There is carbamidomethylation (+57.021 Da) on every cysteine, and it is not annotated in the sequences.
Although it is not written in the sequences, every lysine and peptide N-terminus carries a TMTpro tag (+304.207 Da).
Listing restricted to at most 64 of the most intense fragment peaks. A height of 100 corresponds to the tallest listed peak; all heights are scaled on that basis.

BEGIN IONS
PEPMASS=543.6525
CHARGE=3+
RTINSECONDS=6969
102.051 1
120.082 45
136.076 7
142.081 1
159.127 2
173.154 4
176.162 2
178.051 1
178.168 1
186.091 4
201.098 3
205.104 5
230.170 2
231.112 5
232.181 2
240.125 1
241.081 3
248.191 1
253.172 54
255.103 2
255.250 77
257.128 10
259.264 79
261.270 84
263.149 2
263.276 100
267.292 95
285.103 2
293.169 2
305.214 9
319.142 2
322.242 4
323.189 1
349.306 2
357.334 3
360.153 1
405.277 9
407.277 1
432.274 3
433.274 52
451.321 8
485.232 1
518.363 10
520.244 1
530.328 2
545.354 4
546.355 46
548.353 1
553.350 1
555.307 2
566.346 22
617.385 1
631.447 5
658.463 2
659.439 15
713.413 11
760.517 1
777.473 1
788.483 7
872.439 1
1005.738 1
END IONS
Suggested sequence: QLLEQFDK
Match confidence: firm, 99%
Mods: only the fixed ones | Molecular formula: C62[13C]14H123N13[15N]4O21 | Monoisotopic mass: 1627.9431 Da | Precursor error: -4.5 ppm | Bonds covered: 7 of 7 | Measured neutral mass: 1627.936 Da | Order taken from the database: none
Annotation:
| m/z | ion |
|---|---|
| 120.082 | immonium F |
| 305.214 | intact tag |
| 405.277 | a1 |
| 433.274 | b1 |
| 451.321 | y1 |
| 518.363 | a2 |
| 546.355 | b2 |
| 566.346 | y2 |
| 631.447 | a3 |
| 659.439 | b3 |
| 713.413 | y3 |
| 788.483 | b4 |

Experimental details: Sample: Cricetulus griseus. Conditions of this sample: run type: fraction series; strain: CHO-K1 GS; material: cells; extract: tryptic peptides, high pH reversed-phase fraction; fraction: fraction 3. Protease used: trypsin. MS/MS acquired on timsTOF Pro.